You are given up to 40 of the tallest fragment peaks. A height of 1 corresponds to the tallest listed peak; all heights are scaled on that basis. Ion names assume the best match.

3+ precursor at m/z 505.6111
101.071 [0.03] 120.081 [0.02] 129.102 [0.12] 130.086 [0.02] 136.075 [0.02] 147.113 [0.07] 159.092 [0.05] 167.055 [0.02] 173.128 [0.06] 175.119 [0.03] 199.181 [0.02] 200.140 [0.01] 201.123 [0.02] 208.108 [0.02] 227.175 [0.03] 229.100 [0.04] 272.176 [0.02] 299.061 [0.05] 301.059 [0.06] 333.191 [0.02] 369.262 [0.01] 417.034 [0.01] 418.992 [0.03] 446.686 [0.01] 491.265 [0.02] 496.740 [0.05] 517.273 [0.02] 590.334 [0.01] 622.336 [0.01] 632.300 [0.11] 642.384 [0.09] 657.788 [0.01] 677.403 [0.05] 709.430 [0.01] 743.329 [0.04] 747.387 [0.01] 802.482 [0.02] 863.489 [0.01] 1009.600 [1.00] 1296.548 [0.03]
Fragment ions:
  147.113 y1 +K
  517.273 y4 +QNQ
  632.300 y5 +D
  200.140 b2 +AK
  642.384 b6
  129.102 y1-H2O
  130.086 y1-NH3
  743.329 y6-NH3
  491.265 b9-NH3++
  101.071 imm(Q)
Top hit: AKLITDLQDQNQK (good)
Error: +1.0 ppm | Share of listed intensity explained: 23% | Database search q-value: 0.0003 | Protein's organism: Homo sapiens | Measured neutral mass: 1513.811 Da

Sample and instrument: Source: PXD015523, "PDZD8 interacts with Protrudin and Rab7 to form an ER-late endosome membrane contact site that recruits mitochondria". Taxon: Homo sapiens. Recorded for this sample: strain: HCT116; material: cells; treatment: DSP crosslinking; extract: immunoprecipitation, on-bead tryptic digest. Cleaved with trypsin. Data were collected on Q Exactive Plus. These are deconvoluted peaks, so an ion of higher charge, the precursor included, can appear at its 1+ m/z.